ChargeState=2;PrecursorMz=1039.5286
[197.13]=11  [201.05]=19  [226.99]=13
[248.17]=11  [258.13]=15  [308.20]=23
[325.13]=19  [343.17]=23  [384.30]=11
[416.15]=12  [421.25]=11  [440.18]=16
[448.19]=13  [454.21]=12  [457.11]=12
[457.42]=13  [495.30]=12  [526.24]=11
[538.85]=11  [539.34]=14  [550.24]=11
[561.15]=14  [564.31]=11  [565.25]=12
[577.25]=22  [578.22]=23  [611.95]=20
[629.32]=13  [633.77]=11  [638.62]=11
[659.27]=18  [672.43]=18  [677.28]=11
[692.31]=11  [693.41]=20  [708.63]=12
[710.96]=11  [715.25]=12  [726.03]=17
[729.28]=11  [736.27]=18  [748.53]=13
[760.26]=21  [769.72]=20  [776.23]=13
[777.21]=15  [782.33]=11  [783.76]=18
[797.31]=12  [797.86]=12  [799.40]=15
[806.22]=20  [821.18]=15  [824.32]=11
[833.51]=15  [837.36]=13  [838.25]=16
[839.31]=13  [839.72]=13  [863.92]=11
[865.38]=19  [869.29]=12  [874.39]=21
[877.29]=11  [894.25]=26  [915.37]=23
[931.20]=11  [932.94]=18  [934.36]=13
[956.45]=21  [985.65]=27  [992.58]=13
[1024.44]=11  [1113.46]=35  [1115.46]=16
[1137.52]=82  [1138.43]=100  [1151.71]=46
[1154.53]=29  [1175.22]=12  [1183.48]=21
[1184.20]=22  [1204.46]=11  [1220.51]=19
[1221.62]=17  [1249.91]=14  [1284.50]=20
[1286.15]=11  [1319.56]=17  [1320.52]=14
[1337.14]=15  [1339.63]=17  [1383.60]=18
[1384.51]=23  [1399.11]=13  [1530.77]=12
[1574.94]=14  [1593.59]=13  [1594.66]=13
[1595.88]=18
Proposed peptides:
1. TVGINPIVM[+15.9949]PSNFDESTIK (99%)
Molecular formula: C91H148N22O31S
Error: +1.2 ppm
Intensity explained: 16%
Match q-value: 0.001
Protein match: Nucleoside triphosphate pyrophosphatase (Tery_0163, Q11A17)
Protein positions: 21-39
Organism: Trichodesmium erythraeum
Measured neutral mass: 2077.043 Da
Order not fixed by the main ion series: T1-V2, I4-N5, P6-I7, P10-F13, S16-K19
Matched peaks: 1137.52 y10+, 343.17 a4+ or y3-H2O+, 577.25 y5+, 1284.50 y11+, 201.05 b2+, 1383.60 y12+, 258.13 b3+, 1594.66 y14+ isotope, 1593.59 y14+, 448.19 y4+, 565.25 b6-NH3+, 564.31 b6-H2O+, 692.31 y6+, 677.28 b7-H2O+

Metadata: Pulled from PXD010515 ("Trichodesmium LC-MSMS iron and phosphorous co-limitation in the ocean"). Taxonomy: Trichodesmium erythraeum IMS101. Sample conditions: strain: IMS101. Proteins were digested with trypsin. Tandem mass spectra were obtained on Orbitrap Fusion. Fragments were measured at unit resolution, so match them within 0.5 m/z.